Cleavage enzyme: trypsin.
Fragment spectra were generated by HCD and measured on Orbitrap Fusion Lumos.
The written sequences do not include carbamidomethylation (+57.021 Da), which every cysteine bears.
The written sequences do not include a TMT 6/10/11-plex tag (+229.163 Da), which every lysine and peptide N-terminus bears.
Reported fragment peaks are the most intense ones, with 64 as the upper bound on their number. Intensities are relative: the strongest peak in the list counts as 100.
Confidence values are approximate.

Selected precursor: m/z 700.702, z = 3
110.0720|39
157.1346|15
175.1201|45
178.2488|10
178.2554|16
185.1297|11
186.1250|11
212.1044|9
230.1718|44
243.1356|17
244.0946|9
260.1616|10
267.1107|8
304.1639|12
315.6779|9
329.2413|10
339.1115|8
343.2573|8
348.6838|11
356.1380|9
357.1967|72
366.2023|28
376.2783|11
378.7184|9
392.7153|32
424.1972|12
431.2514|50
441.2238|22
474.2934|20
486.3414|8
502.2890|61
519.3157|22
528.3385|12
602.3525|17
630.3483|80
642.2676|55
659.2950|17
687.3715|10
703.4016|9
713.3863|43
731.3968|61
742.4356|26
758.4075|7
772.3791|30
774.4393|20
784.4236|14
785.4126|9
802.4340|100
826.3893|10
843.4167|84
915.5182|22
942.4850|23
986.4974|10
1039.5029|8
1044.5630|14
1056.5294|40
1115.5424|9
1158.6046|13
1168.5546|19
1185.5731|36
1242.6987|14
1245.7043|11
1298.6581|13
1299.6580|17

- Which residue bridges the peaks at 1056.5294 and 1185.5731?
  Difference 129.0437, in line with glutamate (E) (residue mass 129.0426).

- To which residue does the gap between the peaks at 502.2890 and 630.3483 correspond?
  Measured gap 128.0593 versus residue mass 128.0586: a match to glutamine (Q).

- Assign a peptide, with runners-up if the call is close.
  SNAQTALENVALW(diox)HER
Match probability: 90%

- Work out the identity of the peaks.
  [(110.0720, "H immonium"), (157.1346, "int AL-28"), (175.1201, "y1"), (185.1297, "int AL"), (230.1718, "intact tag"), (243.1356, "int LE"), (244.0946, "int EN"), (267.1107, "int HE"), (304.1639, "y2"), (356.1380, "int W(diox)H"), (424.1972, "y3-17"), (431.2514, "b2"), (441.2238, "y3"), (474.2934, "a3"), (502.2890, "b3"), (602.3525, "a4"), (630.3483, "b4"), (642.2676, "y4-17"), (659.2950, "y4"), (703.4016, "a5"), (713.3863, "b5-18"), (731.3968, "b5"), (772.3791, "y5"), (774.4393, "a6"), (784.4236, "b6-18"), (785.4126, "b6-17"), (802.4340, "b6"), (826.3893, "y6-17"), (843.4167, "y6"), (915.5182, "b7"), (942.4850, "y7"), (1039.5029, "y8-17"), (1044.5630, "b8"), (1056.5294, "y8"), (1158.6046, "b9"), (1168.5546, "y9-17"), (1185.5731, "y9"), (1298.6581, "y10"), (1299.6580, "y10 isotope")]